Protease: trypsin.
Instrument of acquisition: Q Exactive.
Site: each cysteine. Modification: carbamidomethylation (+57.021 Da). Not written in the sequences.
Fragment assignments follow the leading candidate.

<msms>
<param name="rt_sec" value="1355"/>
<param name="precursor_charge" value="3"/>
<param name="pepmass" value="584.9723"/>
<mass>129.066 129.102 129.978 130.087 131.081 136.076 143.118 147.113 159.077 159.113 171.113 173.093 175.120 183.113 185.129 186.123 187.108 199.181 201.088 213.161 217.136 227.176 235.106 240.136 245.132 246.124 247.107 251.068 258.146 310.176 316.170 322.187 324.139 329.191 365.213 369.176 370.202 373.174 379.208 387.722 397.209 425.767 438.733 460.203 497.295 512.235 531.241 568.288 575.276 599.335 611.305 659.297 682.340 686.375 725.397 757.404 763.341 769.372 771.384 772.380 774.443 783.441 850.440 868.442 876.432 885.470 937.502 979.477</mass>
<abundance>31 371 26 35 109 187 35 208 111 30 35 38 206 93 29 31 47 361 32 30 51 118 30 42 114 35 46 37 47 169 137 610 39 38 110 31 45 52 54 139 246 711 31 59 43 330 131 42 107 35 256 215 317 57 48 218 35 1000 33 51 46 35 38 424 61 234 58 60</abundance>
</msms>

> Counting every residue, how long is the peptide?
The peptide is 16 residues long.

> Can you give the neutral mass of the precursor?
Taking the proton mass 1.00728 off the m/z and then multiplying by 3 gives 1751.895 Da.

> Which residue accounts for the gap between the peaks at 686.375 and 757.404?
That is a gap of 71.029, so it matches alanine (A) (residue mass 71.037).

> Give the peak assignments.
[(129.10, "y1-H2O"), (130.09, "y1-NH3"), (131.08, "internal-SA-CO"), (136.08, "imm(Y)"), (143.12, "internal-AV-CO"), (147.11, "y1"), (159.08, "internal-SA"), (159.11, "internal-VS-CO"), (171.11, "internal-AV"), (187.11, "internal-VS"), (199.18, "a2"), (227.18, "b2"), (240.14, "internal-KE-H2O"), (258.15, "internal-KE"), (310.18, "y2"), (370.20, "b7-H2O++"), (373.17, "internal-KED"), (379.21, "b7++"), (397.21, "y3"), (460.20, "internal-KEDS"), (512.24, "y4"), (599.34, "b5"), (611.31, "y5"), (682.34, "y6"), (686.38, "b6"), (757.40, "b7"), (769.37, "y7"), (868.44, "y8"), (885.47, "b8"), (979.48, "y9-NH3")]

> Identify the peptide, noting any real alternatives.
  LLKEDSAQVSAVDSYK	near certain, 99%

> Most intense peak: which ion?
m/z 769.372: y7, the last 7 residues (SAVDSYK), charge 1+.

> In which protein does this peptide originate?
Transporter (MXAN_3744, Q1D5Z7), residues 314 to 329.

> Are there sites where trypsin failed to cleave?
Missed after K3; count 1.